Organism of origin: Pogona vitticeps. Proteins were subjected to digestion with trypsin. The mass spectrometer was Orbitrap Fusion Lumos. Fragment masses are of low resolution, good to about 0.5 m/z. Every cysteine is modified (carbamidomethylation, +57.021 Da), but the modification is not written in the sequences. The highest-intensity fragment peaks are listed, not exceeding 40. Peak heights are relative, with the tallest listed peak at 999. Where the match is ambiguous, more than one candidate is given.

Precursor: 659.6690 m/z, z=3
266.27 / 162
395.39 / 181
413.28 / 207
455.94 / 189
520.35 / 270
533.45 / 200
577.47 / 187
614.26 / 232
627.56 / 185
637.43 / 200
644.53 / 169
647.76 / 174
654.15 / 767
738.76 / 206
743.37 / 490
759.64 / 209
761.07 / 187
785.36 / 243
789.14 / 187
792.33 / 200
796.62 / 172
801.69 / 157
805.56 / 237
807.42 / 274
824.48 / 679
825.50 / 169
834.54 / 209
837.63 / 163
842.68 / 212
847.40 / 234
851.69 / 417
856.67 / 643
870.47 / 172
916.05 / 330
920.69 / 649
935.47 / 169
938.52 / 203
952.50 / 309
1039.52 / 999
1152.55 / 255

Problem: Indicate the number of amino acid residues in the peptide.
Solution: Residues: 16.

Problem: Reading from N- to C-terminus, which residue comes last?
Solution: Lysine [K].

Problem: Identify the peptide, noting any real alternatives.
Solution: HKELESTLSQYQKEEK - 99%

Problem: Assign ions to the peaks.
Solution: y4 (533.45); y6 (824.48); y7 (952.50); y8 (1039.52); y8^2 (520.35); y9 (1152.55); y10^2 (627.56); y13^2 (792.33); y14^2 (856.67); y15^2 (920.69); y15^3 (614.26); b2 (266.27); b5 (637.43); b8 (938.52); b10^2 (577.47); b14^2 (851.69); b15^2 (916.05); y7-NH3 (935.47); y14-H2O^2 (847.40); b14-H2O^2 (842.68); b7-H2O or y6-NH3 (807.42)

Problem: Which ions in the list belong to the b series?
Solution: b2, b5, b8, b10, b14 and b15.

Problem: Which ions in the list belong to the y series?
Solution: y4, y6, y7, y8, y9, y10, y13, y14 and y15.